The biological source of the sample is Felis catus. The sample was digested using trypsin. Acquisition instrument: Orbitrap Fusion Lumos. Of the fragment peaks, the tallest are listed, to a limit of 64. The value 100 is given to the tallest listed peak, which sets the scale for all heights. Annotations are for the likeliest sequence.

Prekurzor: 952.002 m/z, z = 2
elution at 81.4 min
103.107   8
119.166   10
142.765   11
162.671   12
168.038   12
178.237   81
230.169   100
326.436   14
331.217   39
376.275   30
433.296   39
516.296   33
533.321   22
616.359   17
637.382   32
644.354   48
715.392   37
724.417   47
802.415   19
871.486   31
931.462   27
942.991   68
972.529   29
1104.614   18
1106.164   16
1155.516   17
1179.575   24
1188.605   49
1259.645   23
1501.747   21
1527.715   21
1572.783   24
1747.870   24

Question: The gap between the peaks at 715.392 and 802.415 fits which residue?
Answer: It works out to 87.023, which fits serine (S) (residue mass 87.032).

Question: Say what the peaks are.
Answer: 376.275 y1, 433.296 y2, 637.382 y4, 724.417 y5, 871.486 y6, 972.529 y7, 1188.605 y9, 1259.645 y10, 1501.747 y12, 1572.783 y13, 331.217 b1, 516.296 b3, 644.354 b4, 715.392 b5, 802.415 b6, 931.462 b7, 1179.575 b9, 1527.715 b13, 616.359 a4, 942.991 precursor-H2O++, 230.169 cleaved tag

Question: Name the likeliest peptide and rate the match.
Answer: [TMT6plex]-TANQASETFSGFGK[TMT6plex] (prob. 99%)

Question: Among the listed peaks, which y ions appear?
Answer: y1, y2, y4, y5, y6, y7, y9, y10, y12 and y13.